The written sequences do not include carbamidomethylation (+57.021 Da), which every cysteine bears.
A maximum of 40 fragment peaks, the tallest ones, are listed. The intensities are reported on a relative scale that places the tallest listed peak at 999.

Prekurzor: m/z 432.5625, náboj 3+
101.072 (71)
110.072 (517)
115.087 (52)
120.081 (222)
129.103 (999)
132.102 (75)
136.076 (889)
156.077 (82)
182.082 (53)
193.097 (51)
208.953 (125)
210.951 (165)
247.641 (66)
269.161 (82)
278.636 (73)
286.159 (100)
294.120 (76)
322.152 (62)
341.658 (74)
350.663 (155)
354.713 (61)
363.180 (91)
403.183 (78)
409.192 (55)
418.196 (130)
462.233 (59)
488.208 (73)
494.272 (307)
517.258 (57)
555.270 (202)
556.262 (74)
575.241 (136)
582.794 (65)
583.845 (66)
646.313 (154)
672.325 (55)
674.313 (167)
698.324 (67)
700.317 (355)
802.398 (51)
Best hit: SREDSVKPGAHL - confident
Mods: none
Calculated mass: 1294.6630 Da
Precursor mass error: +2.1 ppm
Matched intensity: 28%
Protein: Heterogeneous nuclear ribonucleoprotein A3 (HNRNPA3, P51991)
Protein's organism: Homo sapiens
Peptide ends: one end was not made by the enzyme
Order not shown by the fragments: S1-D4, P8-A10
Marked peaks:
- 110.072: H immonium
- 132.102: y1
- 247.641: y5(2+)
- 269.161: y2
- 363.180: int. PGAH
- 488.208: b4
- 494.272: y5
- 575.241: b5
- 582.794: b11(2+)
- 646.313: a6
- 674.313: b6
- 802.398: b7

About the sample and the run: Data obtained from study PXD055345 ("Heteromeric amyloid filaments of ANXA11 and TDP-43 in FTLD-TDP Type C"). The sample is from Homo sapiens. The sample: material: prefrontal cortex, sarkosyl-insoluble filament extract; clinical group: FTLD-TDP type C; extract: sarkosyl-insoluble, chymotrypsin digest; fraction: 3. Peptides were generated by digestion with chymotrypsin. Recorded with HCD fragmentation (instrument: Q Exactive Plus).